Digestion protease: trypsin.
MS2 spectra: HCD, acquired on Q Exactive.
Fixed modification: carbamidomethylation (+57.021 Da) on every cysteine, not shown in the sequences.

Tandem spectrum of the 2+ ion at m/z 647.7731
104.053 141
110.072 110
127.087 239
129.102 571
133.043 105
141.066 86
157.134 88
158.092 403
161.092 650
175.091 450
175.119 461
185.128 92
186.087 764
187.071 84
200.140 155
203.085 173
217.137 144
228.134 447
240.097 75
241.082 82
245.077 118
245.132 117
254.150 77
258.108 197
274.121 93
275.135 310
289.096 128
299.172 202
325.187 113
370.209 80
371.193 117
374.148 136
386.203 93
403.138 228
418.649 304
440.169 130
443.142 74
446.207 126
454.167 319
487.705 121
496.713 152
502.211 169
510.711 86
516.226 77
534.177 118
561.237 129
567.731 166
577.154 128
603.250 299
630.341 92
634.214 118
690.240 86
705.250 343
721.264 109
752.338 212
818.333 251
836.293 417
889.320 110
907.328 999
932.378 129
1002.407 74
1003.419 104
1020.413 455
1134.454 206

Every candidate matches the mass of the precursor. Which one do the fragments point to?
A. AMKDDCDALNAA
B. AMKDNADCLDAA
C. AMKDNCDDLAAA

Pick A, AMKDDCDALNAA.

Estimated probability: 99%
Ions assigned: 104.053 Imm-M, 133.043 Imm-C(cam), 157.134 int AL-CO, 158.092 int NA-CO, 161.092 y2, 175.091 a2, 185.128 int AL, 186.087 int NA, 187.071 int DA, 200.140 int LN-CO, 203.085 b2, 228.134 int LN, 258.108 y3-NH3, 275.135 y3, 299.172 int ALN, 370.209 y4-H2O, 371.193 y4-NH3, 418.649 b7 2+, 446.207 b4, 454.167 b8 2+, 510.711 b9 2+, 561.237 b5, 567.731 b10 2+, 603.250 b11 2+, 721.264 b6, 836.293 b7, 889.320 b8-H2O, 907.328 b8, 1002.407 b9-H2O, 1020.413 b9, 1134.454 b10